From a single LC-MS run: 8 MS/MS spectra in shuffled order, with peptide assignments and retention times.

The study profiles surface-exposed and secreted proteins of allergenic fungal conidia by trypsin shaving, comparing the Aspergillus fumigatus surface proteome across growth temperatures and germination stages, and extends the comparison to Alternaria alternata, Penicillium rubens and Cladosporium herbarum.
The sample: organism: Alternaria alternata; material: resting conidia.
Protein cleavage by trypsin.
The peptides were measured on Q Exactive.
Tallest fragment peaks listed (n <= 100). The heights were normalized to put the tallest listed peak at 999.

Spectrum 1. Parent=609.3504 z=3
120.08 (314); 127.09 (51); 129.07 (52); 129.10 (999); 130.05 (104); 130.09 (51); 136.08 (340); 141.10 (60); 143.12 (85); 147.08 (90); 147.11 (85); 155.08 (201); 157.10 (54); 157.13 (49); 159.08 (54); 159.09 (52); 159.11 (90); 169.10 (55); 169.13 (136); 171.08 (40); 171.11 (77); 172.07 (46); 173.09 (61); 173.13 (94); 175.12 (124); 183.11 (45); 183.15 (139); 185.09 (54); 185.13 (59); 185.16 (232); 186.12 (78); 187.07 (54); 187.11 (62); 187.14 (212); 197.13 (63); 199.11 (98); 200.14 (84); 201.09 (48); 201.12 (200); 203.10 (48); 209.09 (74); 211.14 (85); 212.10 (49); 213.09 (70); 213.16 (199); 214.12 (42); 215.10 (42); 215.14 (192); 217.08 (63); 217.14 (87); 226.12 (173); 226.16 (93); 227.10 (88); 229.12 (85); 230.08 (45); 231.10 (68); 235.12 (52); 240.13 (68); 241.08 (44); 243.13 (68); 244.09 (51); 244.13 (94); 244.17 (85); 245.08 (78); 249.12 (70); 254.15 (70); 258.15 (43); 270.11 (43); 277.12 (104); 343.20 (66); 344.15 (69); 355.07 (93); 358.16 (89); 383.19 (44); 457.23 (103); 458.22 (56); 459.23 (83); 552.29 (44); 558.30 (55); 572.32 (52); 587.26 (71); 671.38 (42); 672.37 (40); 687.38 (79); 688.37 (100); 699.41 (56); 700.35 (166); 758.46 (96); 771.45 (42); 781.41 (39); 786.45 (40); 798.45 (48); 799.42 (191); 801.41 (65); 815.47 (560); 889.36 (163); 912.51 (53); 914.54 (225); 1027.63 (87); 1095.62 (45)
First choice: DKVDEIVLVGGSTRIPK
Match probability: 99%
Competing matches: none close
Ion assignments:
129.10 → y1-H2O
130.09 → y1-NH3
147.11 → y1
214.12 → int(VGG)
226.12 → b2-H2O
226.16 → y2-H2O
227.10 → b2-NH3
244.13 → b2
244.17 → y2
343.20 → b3
344.15 → int(VDE)
358.16 → int(DEI)
457.23 → int(VDEI)
458.22 → b4
587.26 → b5
700.35 → b6
758.46 → y7
781.41 → b7-H2O
798.45 → y8-NH3
799.42 → b7
815.47 → y8
912.51 → b8
914.54 → y9
1027.63 → y10
tR = 32.5 min

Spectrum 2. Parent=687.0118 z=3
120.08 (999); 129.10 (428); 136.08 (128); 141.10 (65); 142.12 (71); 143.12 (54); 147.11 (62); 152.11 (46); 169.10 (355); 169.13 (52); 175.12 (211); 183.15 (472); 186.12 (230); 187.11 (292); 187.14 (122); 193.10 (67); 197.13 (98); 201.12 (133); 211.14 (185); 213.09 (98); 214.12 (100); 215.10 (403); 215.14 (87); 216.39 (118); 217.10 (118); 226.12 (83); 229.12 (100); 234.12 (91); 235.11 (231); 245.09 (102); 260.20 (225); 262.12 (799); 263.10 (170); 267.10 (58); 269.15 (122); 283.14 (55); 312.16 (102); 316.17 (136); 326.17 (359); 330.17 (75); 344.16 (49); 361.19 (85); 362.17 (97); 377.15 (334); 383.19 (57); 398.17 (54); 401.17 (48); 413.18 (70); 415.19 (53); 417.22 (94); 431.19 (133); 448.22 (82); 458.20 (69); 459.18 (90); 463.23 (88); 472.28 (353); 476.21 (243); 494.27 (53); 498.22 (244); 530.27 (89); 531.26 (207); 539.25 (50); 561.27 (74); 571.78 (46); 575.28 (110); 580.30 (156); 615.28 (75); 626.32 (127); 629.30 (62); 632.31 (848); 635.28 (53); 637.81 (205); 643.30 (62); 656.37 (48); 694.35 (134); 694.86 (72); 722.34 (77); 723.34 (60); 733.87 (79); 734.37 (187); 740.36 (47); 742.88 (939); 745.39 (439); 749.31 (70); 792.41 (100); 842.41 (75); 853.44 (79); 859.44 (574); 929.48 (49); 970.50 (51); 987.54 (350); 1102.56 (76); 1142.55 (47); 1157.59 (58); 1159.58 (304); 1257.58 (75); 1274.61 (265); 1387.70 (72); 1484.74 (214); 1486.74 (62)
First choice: VDFNVPLDGDKNITNNQR
Match probability: 99%
Competing matches: none close
Ion assignments:
120.08 → immonium F
169.13 → int(VP-CO)
175.12 → y1
183.15 → int(PL-CO)
186.12 → int(NV-CO)
187.11 → a2
187.14 → int(IT-CO)
197.13 → int(VP)
201.12 → int(LD-CO)
211.14 → int(PL)
214.12 → int(NV)
215.10 → b2
215.14 → int(IT)
229.12 → int(LD)
234.12 → int(FN-CO)
262.12 → int(FN)
326.17 → int(PLD)
344.16 → b3-H2O
361.19 → int(FNV)
362.17 → b3
377.15 → int(DFN)
383.19 → int(PLDG)
401.17 → int(LDGD)
415.19 → int(GDKN)
417.22 → y3
458.20 → b4-H2O
459.18 → b4-NH3
476.21 → b4
494.27 → y8^2
498.22 → int(PLDGD)
531.26 → y4
571.78 → y10-NH3^2
575.28 → b5
580.30 → y10^2
615.28 → y5-NH3
626.32 → int(PLDGDK)
629.30 → y11-NH3^2
632.31 → y5
637.81 → y11^2
694.35 → y12^2
733.87 → y13-H2O^2
734.37 → y13-NH3^2
742.88 → y13^2
745.39 → y6
792.41 → y14^2
842.41 → y7-NH3
859.44 → y7
970.50 → y8-NH3
987.54 → y8
1102.56 → y9
1142.55 → y10-NH3
1159.58 → y10
1257.58 → y11-NH3
1274.61 → y11
1387.70 → y12
1484.74 → y13
tR = 33.8 min

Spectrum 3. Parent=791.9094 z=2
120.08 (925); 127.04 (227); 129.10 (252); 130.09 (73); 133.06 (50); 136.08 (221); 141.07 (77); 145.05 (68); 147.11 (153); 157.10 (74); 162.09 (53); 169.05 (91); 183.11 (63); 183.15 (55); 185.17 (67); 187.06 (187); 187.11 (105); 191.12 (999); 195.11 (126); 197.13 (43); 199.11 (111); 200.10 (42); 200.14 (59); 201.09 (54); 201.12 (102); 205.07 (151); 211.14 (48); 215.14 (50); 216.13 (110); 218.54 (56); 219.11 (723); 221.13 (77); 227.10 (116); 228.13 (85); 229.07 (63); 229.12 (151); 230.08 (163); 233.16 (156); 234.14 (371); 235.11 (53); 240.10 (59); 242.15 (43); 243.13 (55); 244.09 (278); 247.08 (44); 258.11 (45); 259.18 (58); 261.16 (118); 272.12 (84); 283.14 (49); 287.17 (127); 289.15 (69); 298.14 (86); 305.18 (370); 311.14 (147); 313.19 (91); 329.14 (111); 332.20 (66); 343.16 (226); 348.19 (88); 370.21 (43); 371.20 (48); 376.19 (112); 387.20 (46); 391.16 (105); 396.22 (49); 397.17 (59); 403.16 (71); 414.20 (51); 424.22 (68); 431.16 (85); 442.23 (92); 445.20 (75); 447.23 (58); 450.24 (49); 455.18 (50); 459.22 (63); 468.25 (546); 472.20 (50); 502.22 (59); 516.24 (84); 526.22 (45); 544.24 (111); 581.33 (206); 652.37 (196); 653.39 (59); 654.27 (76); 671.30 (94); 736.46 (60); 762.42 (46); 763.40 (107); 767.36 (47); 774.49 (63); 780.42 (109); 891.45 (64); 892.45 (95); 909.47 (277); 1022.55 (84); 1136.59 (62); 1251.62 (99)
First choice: AFIDNLEQALYASK
Match probability: 99%
Competing matches: none close
Ion assignments:
120.08 → immonium F
129.10 → y1-H2O
130.09 → y1-NH3
136.08 → immonium Y
147.11 → y1
191.12 → a2
200.10 → int(QA)
200.14 → int(NL-CO)
201.12 → int(ID-CO)
215.14 → int(LE-CO)
216.13 → y2-H2O
219.11 → b2
228.13 → int(NL)
229.12 → int(ID)
230.08 → int(DN)
233.16 → int(FI-CO)
234.14 → y2
235.11 → int(YA)
240.10 → int(EQ-H2O)
243.13 → int(LE)
258.11 → int(EQ)
261.16 → int(FI)
287.17 → y3-H2O
305.18 → y3
311.14 → int(EQA-H2O)
313.19 → int(QAL)
329.14 → int(EQA)
332.20 → b3
343.16 → int(IDN)
348.19 → int(ALY)
371.20 → int(LEQ)
376.19 → int(FID)
447.23 → b4
450.24 → y4-H2O
468.25 → y4
472.20 → int(DNLE)
544.24 → b5-NH3
581.33 → y5
652.37 → y6
762.42 → y7-H2O
763.40 → y7-NH3
780.42 → y7
891.45 → y8-H2O
909.47 → y8
1022.55 → y9
1136.59 → y10
1251.62 → y11
tR = 48.0 min

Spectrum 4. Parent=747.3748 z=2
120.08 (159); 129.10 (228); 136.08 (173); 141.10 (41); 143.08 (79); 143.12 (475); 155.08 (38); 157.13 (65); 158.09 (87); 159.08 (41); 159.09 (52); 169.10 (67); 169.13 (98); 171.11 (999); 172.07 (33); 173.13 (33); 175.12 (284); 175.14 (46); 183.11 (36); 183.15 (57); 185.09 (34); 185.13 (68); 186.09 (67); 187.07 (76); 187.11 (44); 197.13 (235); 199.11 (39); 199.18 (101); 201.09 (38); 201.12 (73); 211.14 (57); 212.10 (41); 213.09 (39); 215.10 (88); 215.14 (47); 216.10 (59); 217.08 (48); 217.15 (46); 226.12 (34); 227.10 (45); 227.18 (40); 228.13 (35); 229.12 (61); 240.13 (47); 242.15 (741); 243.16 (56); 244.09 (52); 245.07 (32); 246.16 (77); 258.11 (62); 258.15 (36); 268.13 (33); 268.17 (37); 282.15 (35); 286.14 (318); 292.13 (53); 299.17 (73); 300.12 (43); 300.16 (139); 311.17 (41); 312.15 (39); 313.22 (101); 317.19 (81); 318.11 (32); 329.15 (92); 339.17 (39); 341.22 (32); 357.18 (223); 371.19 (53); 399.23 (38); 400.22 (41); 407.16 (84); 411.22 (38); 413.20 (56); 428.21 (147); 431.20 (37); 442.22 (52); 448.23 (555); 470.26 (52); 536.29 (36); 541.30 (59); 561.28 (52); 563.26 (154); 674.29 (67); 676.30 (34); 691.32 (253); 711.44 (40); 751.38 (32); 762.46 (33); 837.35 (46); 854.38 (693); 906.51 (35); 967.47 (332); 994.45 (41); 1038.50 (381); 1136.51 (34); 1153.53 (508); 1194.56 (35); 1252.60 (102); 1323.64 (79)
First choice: VAAVDALYQDMAAR
Match probability: 99%
Competing matches: none close
Ion assignments:
136.08 → immonium Y
143.08 → int(AA)
143.12 → a2
157.13 → int(AL-CO)
158.09 → y1-NH3
159.08 → int(DA-CO)
171.11 → b2
175.12 → y1
185.13 → int(AL)
187.07 → int(DA)
187.11 → int(VD-CO)
215.10 → int(VD)
216.10 → int(QD-CO)
242.15 → b3
244.09 → int(QD)
246.16 → y2
286.14 → int(AVD)
292.13 → int(YQ)
300.16 → int(DAL)
317.19 → y3
318.11 → int(DMA)
357.18 → int(AAVD)
407.16 → int(YQD)
431.20 → y4-NH3
448.23 → y4
563.26 → y5
674.29 → y6-NH3
691.32 → y6
837.35 → y7-NH3
854.38 → y7
967.47 → y8
1038.50 → y9
1136.51 → y10-NH3
1153.53 → y10
1252.60 → y11
1323.64 → y12
tR = 39.7 min

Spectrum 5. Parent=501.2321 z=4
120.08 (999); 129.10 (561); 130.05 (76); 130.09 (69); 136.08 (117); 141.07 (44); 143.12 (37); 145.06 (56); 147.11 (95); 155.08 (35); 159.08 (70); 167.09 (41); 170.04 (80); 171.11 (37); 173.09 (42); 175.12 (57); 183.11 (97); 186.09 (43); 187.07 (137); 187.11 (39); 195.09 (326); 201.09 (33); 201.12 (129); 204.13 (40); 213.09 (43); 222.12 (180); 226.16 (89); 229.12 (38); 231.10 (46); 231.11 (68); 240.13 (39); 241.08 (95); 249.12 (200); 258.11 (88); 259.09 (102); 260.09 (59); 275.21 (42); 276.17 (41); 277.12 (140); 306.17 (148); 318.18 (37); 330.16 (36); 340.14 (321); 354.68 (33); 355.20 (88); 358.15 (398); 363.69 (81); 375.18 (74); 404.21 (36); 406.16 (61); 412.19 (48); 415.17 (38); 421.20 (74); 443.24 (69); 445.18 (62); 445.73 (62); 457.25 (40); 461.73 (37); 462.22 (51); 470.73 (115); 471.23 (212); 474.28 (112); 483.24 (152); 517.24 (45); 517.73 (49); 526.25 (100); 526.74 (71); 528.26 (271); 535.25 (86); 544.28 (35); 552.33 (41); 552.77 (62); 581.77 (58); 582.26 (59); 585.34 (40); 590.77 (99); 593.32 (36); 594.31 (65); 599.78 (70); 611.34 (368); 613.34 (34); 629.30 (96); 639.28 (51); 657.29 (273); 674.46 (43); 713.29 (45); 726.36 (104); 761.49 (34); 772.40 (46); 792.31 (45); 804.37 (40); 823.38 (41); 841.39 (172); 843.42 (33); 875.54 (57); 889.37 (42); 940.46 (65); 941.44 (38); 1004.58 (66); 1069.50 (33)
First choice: HGYIGEFEEVDDHRNGK
Match probability: 99%
Competing matches: none close
Ion assignments:
120.08 → immonium F
129.10 → y1-H2O
130.09 → y1-NH3
136.08 → immonium Y
143.12 → int(IG-CO)
147.11 → y1
159.08 → int(GE-CO)
167.09 → a2
171.11 → int(IG)
187.07 → int(GE)
187.11 → y2-NH3
195.09 → b2
201.12 → int(EV-CO)
204.13 → y2
229.12 → int(EV)
249.12 → int(EF-CO)
277.12 → int(EF)
306.17 → y5^2
318.18 → y3
330.16 → a3
340.14 → b3-H2O
354.68 → y6-H2O^2
358.15 → b3
363.69 → y6^2
406.16 → int(EFE)
412.19 → y7-H2O^2
421.20 → y7^2
443.24 → a4
457.25 → y4-NH3
461.73 → y8-H2O^2
462.22 → y8-NH3^2
470.73 → y8^2
471.23 → b4
474.28 → y4
526.25 → y9-H2O^2
526.74 → y9-NH3^2
528.26 → b5
535.25 → y9^2
590.77 → y10-H2O^2
594.31 → y5-NH3
599.78 → y10^2
611.34 → y5
629.30 → a6
639.28 → b6-H2O
657.29 → b6
726.36 → y6
804.37 → b7
823.38 → y7-H2O
841.39 → y7
940.46 → y8
1069.50 → y9
tR = 19.6 min

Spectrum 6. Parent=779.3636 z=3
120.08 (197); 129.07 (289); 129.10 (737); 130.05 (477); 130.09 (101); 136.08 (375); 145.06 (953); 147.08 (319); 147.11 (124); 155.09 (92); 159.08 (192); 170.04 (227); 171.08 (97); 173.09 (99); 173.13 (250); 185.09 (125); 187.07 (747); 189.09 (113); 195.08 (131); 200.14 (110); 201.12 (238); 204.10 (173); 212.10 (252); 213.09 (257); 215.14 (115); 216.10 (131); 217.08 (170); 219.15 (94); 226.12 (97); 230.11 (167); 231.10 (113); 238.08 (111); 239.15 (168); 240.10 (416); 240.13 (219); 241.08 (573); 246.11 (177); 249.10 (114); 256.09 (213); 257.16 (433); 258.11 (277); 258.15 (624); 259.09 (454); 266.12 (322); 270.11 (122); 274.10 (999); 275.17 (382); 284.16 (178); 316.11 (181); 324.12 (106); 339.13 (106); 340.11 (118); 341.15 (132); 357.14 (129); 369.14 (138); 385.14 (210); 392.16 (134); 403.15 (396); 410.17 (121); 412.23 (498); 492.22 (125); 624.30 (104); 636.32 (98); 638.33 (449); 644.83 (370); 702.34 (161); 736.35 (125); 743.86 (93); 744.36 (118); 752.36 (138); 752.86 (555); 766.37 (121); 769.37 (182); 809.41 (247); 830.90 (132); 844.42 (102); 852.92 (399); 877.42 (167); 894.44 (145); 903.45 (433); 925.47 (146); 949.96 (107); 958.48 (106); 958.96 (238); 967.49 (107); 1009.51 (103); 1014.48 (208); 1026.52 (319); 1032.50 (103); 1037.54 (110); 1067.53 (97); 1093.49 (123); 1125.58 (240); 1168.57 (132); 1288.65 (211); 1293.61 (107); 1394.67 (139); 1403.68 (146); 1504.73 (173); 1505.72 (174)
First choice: SGEEQTSLTDYVTRMPEHQK
Match probability: 99%
Competing matches: none close
Ion assignments:
129.10 → y1-H2O
130.09 → y1-NH3
136.08 → immonium Y
145.06 → b2
147.11 → y1
159.08 → int(GE-CO)
171.08 → int(TS-H2O)
173.13 → int(SL-CO)
187.07 → int(GE)
189.09 → int(TS)
201.12 → int(SL)
212.10 → int(QT-H2O)
215.14 → int(LT)
217.08 → int(TD)
230.11 → int(QT)
231.10 → int(EE-CO)
240.10 → int(EQ-H2O)
241.08 → int(EE-H2O)
246.11 → a3
256.09 → b3-H2O
257.16 → y2-H2O
258.11 → int(EQ)
258.15 → y2-NH3
259.09 → int(EE)
266.12 → int(HQ)
274.10 → b3
275.17 → y2
316.11 → int(GEE)
385.14 → b4-H2O
403.15 → b4
412.23 → y3
492.22 → int(PEHQ)
636.32 → y10-NH3^2
638.33 → y5
644.83 → y10^2
702.34 → y11^2
743.86 → y12-H2O^2
744.36 → y12-NH3^2
752.86 → y12^2
769.37 → y6
809.41 → y13^2
852.92 → y14^2
894.44 → y15-H2O^2
903.45 → y15^2
925.47 → y7
958.48 → y16-H2O^2
958.96 → y16-NH3^2
1026.52 → y8
1125.58 → y9
1288.65 → y10
1403.68 → y11
1504.73 → y12
tR = 27.6 min

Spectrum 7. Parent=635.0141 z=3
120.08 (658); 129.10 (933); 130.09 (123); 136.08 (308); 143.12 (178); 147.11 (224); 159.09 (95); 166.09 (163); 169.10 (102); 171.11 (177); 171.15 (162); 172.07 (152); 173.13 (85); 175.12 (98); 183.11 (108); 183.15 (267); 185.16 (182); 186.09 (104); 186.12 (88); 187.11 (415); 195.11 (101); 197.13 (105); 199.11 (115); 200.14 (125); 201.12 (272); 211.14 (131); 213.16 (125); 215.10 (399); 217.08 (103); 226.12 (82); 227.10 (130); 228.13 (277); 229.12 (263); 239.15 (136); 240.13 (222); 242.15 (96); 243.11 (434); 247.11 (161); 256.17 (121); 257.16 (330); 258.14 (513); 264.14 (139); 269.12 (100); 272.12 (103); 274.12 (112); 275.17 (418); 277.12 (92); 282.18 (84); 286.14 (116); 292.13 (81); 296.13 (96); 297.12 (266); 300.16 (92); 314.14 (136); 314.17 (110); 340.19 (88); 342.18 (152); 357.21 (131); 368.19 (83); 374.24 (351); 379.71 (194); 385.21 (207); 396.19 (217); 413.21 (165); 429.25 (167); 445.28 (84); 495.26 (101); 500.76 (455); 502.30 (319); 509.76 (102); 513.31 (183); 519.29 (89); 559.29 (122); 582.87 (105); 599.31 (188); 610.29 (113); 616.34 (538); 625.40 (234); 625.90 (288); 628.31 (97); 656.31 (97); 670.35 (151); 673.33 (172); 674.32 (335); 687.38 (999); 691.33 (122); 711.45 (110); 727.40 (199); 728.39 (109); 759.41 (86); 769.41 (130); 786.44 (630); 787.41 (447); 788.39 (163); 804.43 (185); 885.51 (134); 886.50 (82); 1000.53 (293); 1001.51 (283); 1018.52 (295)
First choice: QYKVGDIVDVVANGAVQK
Match probability: 99%
Competing matches: none close
Ion assignments:
129.10 → y1-H2O
130.09 → y1-NH3
136.08 → immonium Y
143.12 → int(VA-CO)
147.11 → y1
171.11 → int(VA)
172.07 → int(NG)
185.16 → int(IV-CO)
186.09 → int(AN)
187.11 → int(VD-CO)
200.14 → int(VQ-CO)
201.12 → int(DI-CO)
213.16 → int(IV)
215.10 → int(VD)
228.13 → int(VQ)
229.12 → int(DI)
243.11 → int(ANG)
257.16 → y2-H2O
258.14 → y2-NH3
264.14 → a2
272.12 → int(VGD)
274.12 → b2-H2O
275.17 → y2
286.14 → int(GDI)
292.13 → b2
300.16 → y6-NH3^2
314.14 → int(ANGA)
342.18 → int(VANG)
357.21 → y3-NH3
374.24 → y3
385.21 → y8-NH3^2
445.28 → y4
500.76 → b9-H2O^2
502.30 → y5
509.76 → b9^2
519.29 → b4
559.29 → b10^2
599.31 → y6-NH3
616.34 → y6
670.35 → y7-NH3
673.33 → b6-H2O
674.32 → b6-NH3
687.38 → y7
691.33 → b6
769.41 → y8-NH3
786.44 → y8
804.43 → b7
885.51 → y9
1000.53 → y10
1001.51 → b9-NH3
1018.52 → b9
tR = 38.6 min

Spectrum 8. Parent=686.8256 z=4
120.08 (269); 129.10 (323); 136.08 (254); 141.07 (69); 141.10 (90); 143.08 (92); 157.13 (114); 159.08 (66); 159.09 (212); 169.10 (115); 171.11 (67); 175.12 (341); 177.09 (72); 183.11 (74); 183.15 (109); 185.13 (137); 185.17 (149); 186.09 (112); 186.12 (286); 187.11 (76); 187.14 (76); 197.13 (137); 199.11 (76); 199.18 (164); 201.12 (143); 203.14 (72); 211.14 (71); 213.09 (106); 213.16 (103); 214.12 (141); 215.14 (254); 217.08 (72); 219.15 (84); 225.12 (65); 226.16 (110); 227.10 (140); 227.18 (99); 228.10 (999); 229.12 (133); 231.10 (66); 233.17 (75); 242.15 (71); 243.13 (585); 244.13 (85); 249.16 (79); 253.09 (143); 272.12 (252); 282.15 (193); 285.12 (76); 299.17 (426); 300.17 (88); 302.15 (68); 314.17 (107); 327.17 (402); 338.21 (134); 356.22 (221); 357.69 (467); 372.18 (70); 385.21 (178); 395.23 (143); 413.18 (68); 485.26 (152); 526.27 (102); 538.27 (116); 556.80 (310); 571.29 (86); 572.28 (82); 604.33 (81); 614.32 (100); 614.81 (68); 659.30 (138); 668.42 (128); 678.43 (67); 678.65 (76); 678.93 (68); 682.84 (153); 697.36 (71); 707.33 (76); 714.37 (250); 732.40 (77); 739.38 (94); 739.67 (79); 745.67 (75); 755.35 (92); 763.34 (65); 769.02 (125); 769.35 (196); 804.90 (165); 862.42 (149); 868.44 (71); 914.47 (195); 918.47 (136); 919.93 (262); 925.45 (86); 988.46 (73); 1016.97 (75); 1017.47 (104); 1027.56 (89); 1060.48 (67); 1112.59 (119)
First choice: (+42.01)-ANVIANSGHDDMIHDAVLDYYGRR
Match probability: 99%
Competing matches: none close
Ion assignments:
136.08 → immonium Y
175.12 → y1
228.10 → b2
299.17 → a3
327.17 → b3
357.69 → y5^2
556.80 → y9^2
614.32 → y10^2
659.30 → y16^3
682.84 → y11^2
707.33 → y18^3
714.37 → y5
739.38 → y12^2
769.02 → y20^3
769.35 → y20^3 iso1
804.90 → y13^2
862.42 → y14^2
919.93 → y15^2
925.45 → y7-NH3
988.46 → y16^2
1016.97 → y17^2
1017.47 → y17^2 iso1
1060.48 → y18^2
1112.59 → y9
tR = 40.9 min